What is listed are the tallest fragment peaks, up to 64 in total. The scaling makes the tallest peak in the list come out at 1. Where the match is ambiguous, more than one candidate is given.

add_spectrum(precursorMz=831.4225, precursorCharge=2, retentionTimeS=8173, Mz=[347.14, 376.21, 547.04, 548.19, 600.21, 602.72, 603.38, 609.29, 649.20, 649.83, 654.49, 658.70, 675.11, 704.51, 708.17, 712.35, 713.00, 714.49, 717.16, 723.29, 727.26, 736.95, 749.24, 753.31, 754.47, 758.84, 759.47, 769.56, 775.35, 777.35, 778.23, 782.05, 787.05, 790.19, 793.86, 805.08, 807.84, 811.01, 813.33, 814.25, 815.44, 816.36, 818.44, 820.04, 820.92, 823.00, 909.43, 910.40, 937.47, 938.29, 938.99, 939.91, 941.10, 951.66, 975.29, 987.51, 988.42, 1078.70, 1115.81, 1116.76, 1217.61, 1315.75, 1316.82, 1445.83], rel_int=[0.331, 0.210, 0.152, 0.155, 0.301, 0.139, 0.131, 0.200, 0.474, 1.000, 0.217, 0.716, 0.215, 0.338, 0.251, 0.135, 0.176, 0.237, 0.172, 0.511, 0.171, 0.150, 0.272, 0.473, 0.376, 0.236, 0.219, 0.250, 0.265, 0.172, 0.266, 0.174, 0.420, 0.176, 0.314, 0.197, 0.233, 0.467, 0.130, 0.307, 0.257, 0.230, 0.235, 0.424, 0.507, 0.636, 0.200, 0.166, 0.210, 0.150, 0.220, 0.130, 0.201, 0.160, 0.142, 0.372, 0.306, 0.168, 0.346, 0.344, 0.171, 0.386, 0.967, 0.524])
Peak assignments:
m/z 347.14: y3
m/z 547.04: y5
m/z 654.49: b4
m/z 675.11: y6
m/z 753.31: b5
m/z 909.43: y8
m/z 987.51: b7
m/z 1115.81: b8
m/z 1315.75: b10
Matches: {"(+229.16)-GFGYVSFQTVEQA": "65%"}

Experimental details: The sample was taken from Paratrimastix pyriformis. Sample details: material: cells; tmt channels: differential centrifugation subcellular fractions (LOPIT). Protease for the digest: trypsin. Fragment spectra were generated by CID and measured on Orbitrap Fusion. Low-resolution MS/MS; allow 0.5 m/z on fragment masses.